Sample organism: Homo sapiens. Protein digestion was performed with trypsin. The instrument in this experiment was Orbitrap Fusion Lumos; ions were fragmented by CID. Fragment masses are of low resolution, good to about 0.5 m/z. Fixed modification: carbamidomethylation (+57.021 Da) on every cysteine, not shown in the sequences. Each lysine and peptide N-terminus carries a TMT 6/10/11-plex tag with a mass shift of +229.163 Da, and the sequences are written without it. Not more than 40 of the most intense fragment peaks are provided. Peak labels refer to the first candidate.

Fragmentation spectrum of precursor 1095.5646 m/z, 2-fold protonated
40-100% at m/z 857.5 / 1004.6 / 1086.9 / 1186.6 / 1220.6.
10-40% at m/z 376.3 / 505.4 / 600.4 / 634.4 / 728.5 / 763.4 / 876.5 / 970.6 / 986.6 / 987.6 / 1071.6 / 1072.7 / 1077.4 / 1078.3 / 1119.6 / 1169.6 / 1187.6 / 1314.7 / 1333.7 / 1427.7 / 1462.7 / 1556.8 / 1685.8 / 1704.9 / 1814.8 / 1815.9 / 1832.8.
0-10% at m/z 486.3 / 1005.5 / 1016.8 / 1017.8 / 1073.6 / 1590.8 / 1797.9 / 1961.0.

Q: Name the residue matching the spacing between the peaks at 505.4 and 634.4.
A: A residue mass of 129.0, that of glutamate (E), matches the observed gap of 129.0.

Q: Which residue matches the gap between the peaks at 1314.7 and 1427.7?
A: Gap of 113.0 observed, consistent with residue mass 113.1 for leucine or isoleucine (L/I).

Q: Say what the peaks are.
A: 376.3 y1 | 486.3 b2 | 505.4 y2 | 600.4 b3 | 634.4 y3 | 728.5 b4 | 763.4 y4 | 857.5 b5 | 876.5 y5 | 970.6 b6 | 986.6 y6-H2O | 987.6 y6-NH3 | 1004.6 y6 | 1005.5 y6 13C | 1071.6 b7 | 1072.7 b7 13C | 1086.9 precursor-H2O^2 | 1119.6 y7 | 1169.6 b8-NH3 | 1186.6 b8 | 1187.6 b8 13C | 1220.6 y8 | 1314.7 b9 | 1333.7 y9 | 1427.7 b10 | 1462.7 y10 | 1556.8 b11 | 1590.8 y11 | 1685.8 b12 | 1704.9 y12 | 1797.9 b13-NH3 | 1814.8 b13 | 1815.9 b13 13C | 1832.8 y13

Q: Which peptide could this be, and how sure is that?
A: QQNQEITDQLEEEK - almost certain, 99%